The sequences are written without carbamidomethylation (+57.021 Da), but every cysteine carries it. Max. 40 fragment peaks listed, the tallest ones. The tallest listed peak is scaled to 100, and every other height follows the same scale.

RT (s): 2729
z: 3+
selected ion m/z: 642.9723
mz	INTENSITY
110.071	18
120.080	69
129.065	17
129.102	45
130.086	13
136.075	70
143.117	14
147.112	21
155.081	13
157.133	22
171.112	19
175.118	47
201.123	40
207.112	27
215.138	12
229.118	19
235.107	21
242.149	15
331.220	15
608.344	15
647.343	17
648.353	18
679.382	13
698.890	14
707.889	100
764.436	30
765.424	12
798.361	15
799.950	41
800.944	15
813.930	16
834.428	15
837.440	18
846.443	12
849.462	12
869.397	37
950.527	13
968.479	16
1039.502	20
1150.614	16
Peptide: GADM[Oxidation]ESAVAELEELYKR (very likely, 90%)
Chemical formula: C81H131N21O31S
Intensity explained: 18%
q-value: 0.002
Neutral mass: 1925.895 Da
Residues whose order the peaks leave open: G1-A2, D3-V8, A9-E10, E12-K16
Identified fragments:
175.12  y(1)
837.44  y(6)
950.53  y(7)
1150.61  y(9)
129.07  b(2)
136.08  Imm-Y

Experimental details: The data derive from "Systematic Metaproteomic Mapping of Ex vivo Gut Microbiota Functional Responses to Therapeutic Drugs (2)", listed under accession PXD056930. Sample conditions: organism: human gut metagenome; material: feces (ex vivo cultured gut microbiota). Protein digestion was performed with trypsin. The instrument in this experiment was Orbitrap Exploris 480; ions were fragmented by HCD.